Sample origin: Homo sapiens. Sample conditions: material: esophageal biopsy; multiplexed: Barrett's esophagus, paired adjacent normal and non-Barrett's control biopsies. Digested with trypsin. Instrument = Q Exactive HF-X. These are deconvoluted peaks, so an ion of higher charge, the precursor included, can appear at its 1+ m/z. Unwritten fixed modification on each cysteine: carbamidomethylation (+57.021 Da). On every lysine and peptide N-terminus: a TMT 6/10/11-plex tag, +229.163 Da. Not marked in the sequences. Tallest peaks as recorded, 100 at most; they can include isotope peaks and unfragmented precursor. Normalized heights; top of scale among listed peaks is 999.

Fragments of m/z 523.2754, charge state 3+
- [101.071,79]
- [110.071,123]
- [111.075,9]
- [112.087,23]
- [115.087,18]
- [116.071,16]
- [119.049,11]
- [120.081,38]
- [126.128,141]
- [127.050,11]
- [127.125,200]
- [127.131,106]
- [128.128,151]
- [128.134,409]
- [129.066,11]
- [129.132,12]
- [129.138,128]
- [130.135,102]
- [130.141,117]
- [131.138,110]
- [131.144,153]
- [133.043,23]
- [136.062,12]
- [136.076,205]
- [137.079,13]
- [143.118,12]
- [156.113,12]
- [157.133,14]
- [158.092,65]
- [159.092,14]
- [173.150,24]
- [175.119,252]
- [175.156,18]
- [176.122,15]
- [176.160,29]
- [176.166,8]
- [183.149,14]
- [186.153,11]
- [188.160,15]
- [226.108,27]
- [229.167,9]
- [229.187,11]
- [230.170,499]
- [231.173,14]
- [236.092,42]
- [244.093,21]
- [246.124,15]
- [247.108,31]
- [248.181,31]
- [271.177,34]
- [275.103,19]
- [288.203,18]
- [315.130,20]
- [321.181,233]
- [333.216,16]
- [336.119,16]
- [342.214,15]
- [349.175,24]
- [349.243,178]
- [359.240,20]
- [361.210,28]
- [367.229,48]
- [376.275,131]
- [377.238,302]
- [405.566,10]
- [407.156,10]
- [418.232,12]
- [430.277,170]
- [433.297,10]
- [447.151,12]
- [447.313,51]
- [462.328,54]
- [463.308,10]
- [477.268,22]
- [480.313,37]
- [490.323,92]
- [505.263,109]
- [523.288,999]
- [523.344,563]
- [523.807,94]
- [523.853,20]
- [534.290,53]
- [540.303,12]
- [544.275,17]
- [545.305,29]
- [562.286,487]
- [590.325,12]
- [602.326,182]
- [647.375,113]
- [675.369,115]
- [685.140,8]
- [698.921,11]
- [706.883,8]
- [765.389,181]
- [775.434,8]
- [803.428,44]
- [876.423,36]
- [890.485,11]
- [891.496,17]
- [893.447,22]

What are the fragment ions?
101.071 is imm. Q, 112.087 is imm. R-NH3, 126.128 is reporter, 127.125 is reporter, 127.131 is reporter, 128.128 is reporter, 128.134 is reporter, 129.132 is reporter, 129.138 is reporter, 130.135 is reporter, 130.141 is reporter, 131.138 is reporter, 131.144 is reporter, 136.076 is imm. Y, 137.079 is imm. Y M+1, 158.092 is y1-NH3, 175.119 is y1, 176.122 is y1 M+1, 230.170 is intact tag, 231.173 is intact tag M+1, 244.093 is internal GDA, 271.177 is y2-NH3, 288.203 is y2, 315.130 is internal GDAA, 333.216 is a1, 336.119 is internal YGD, 342.214 is y3-NH3, 359.240 is y3, 361.210 is b1, 407.156 is internal YGDA, 418.232 is b2, 430.277 is y4, 477.268 is a3, 505.263 is b3, 534.290 is a4, 544.275 is b4-H2O, 545.305 is y5, 562.286 is b4, 602.326 is y6, 647.375 is a5, 675.369 is b5, 765.389 is y7, 775.434 is a6, 803.428 is b6, 876.423 is y8-NH3, 893.447 is y8

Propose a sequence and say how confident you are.
MGSGIQYGDAALR
Reliability: 99%

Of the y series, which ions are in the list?
y1, y2, y3, y4, y5, y6, y7 and y8.

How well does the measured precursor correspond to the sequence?
The theoretical m/z is 523.2748, which gives an error of +1.1 ppm.

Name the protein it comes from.
Ras-related protein Rab-4A (RAB4A, P20338), residues 188 to 200.